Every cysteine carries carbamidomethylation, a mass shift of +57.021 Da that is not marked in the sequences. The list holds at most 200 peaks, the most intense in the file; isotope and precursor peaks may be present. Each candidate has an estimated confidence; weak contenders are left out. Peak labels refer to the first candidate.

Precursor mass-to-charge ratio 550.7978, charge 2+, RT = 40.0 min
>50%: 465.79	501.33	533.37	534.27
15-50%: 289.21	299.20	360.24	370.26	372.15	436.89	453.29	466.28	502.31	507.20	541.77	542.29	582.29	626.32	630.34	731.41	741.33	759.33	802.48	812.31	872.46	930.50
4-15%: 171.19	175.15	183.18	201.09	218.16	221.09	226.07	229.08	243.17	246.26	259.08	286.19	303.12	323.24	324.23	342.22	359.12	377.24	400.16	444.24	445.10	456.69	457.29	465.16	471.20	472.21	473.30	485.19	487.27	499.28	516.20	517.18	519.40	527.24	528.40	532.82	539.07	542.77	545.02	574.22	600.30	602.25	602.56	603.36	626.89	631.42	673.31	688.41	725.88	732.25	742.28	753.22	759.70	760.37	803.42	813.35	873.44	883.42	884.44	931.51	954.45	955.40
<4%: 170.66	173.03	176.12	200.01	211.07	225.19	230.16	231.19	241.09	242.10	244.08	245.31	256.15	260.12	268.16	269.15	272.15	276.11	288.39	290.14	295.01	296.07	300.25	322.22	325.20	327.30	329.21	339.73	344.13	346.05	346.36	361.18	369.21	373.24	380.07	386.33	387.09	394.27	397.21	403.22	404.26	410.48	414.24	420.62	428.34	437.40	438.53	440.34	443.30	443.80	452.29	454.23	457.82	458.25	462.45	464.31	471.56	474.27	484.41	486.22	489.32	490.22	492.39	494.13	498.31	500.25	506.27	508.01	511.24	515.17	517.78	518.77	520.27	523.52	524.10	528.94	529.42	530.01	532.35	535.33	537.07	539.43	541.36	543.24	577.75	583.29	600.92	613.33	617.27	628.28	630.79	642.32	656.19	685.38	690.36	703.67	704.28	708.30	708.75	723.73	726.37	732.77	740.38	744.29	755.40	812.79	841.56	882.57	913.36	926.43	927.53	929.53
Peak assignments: 218.16 -> y(2) +AK | 289.21 -> y(3) +A | 360.24 -> y(4) +A | 473.30 -> y(5) +L | 731.41 -> y(7) +EE | 802.48 -> y(8) +A | 930.50 -> y(9) +Q | 465.79 -> y(9)++ | 171.19 -> b(2) +AV | 299.20 -> b(3) +Q | 370.26 -> b(4) +A | 499.28 -> b(5) +E | 628.28 -> b(6) +E | 741.33 -> b(7) +L | 812.31 -> b(8) +A | 883.42 -> b(9) +A | 954.45 -> b(10) +A | 600.30 -> a(6) | 542.29 -> precursor-H2O++ | 361.18 -> y(4) 13C | 474.27 -> y(5) 13C | 500.25 -> b(5) 13C | 732.25 -> y(7) 13C | 742.28 -> b(7) 13C | 803.42 -> y(8) 13C | 884.44 -> b(9) 13C | 931.51 -> y(9) 13C | 955.40 -> b(10) 13C
Top hit: AVQAEELAAAK (99%)
Modifications: none
Molecular formula: C47H81N13O17
Mass error: -5.7 ppm
Intensity explained: 31%
Bonds covered: 9 of 10
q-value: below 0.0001

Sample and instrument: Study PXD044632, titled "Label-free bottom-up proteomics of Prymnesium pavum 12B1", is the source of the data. The sample was sourced from Prymnesium parvum. The sample: strain: 12B1; material: lyophilized cell pellet; extract: tryptic peptides (urea/SDS lysate). Protein digestion was performed with trypsin. Instrument: Orbitrap Fusion; fragmentation: CID. MS2 resolution: low (0.5 m/z tolerance).